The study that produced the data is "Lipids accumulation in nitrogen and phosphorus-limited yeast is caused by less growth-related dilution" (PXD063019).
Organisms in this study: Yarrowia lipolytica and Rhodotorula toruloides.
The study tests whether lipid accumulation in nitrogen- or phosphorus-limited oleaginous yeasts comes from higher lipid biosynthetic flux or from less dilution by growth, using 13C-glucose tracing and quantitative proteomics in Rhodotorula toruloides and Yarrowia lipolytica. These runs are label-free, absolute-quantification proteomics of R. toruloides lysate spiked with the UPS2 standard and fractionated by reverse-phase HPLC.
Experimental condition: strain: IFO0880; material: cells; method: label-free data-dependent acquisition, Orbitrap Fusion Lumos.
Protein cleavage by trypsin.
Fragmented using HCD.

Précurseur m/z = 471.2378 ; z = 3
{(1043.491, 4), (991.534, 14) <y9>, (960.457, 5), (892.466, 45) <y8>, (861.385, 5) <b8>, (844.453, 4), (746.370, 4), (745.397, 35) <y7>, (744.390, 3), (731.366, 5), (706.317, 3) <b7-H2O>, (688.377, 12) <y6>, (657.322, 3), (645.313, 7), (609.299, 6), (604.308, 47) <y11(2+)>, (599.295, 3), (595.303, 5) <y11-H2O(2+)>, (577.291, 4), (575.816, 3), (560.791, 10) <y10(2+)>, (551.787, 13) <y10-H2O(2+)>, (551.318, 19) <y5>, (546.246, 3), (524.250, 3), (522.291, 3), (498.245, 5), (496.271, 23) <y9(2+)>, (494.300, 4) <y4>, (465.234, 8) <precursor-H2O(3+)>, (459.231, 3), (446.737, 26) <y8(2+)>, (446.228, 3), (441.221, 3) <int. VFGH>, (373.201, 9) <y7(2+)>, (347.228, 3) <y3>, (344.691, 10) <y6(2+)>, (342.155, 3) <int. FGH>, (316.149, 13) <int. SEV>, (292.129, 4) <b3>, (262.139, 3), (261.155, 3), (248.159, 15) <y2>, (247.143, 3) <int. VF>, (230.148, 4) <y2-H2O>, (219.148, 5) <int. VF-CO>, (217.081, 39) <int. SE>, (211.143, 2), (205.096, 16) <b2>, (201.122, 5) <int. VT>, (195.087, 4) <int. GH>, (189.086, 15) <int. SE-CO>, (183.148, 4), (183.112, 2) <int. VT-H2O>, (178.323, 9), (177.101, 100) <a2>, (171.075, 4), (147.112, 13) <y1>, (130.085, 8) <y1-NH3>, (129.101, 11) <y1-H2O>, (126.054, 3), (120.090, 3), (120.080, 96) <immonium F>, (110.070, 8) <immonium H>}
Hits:
* GFSEVFGHGFVTK [very strong]
Modifications: none
Chemical formula: C67H94N16O18
Calculated monoisotopic mass: 1410.6932 Da
Error: -1.2 ppm
Bond coverage: 11 of 12
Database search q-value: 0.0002